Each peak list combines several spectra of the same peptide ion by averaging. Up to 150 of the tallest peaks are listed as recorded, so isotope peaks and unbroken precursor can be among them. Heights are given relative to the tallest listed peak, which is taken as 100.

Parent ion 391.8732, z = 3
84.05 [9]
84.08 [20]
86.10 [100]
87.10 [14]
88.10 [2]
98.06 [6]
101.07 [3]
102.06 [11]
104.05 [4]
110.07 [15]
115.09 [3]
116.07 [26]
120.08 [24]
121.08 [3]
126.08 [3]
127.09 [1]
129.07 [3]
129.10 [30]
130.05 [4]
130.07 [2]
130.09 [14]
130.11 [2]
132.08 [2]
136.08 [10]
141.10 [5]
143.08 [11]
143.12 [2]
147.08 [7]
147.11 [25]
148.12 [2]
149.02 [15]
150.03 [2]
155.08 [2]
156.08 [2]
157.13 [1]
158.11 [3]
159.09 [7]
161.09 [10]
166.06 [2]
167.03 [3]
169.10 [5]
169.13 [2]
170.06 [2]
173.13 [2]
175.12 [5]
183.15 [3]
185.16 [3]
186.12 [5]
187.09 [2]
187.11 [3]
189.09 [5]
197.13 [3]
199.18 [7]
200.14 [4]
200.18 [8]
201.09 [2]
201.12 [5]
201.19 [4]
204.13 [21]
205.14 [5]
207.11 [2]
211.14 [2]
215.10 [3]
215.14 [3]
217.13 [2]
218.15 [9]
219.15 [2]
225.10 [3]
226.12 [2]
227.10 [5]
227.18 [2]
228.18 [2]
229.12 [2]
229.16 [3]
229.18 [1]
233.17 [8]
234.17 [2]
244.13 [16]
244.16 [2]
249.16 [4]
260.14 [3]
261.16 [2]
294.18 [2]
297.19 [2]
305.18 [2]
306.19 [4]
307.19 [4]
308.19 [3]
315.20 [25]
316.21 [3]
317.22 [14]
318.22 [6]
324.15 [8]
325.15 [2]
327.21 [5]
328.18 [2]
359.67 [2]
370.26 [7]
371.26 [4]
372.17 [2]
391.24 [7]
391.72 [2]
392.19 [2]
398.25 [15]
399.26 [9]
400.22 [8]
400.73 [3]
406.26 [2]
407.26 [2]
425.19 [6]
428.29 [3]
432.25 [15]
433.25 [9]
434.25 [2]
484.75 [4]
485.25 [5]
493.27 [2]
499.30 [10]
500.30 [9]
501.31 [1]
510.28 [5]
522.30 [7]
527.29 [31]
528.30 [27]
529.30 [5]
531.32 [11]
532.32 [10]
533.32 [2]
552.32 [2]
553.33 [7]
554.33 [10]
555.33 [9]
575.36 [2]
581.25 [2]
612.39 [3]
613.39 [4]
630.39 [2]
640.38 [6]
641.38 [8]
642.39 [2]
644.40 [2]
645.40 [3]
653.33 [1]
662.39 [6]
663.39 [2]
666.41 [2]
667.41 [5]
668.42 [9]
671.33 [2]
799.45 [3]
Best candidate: STWHSFLPAK
ID confidence: 99%
Alternative assignments: n/a
Elemental formula: C56H80N14O14 | Intensity explained: 38% | Cleavages seen: 8 of 9 | Taxon: Escherichia coli | Stretches of unproven order: S1-T2
Fragment matches: 147.11 is y1 | 218.15 is y2 | 315.20 is y3 | 158.11 is y3^2 | 428.29 is y4 | 575.36 is y5 | 662.39 is y6 | 799.45 is y7 | 400.22 is y7^2 | 493.27 is y8^2 | 189.09 is b2 | 129.10 is y1-18 | 130.09 is y1-17 | 200.14 is y2-18 | 201.12 is y2-17 | 297.19 is y3-18 | 484.75 is y8-17^2 | 581.25 is b5-18 | 161.09 is a2 | 372.17 is HSF internal | 425.19 is TWH internal | 485.25 is HSFL internal | 84.08 is imm(K-17) | 86.10 is imm(L/I) | 110.07 is imm(H) | 120.08 is imm(F) | 159.09 is imm(W) | 87.10 is imm(L/I)+i | 88.10 is imm(L/I)+2i | 121.08 is imm(F)+i | 148.12 is y1+i | 219.15 is y2+i | 316.21 is y3+i | 400.73 is y7^2+i | 663.39 is y6+i

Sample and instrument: The sample originates from Escherichia coli. The method of fragmentation was HCD.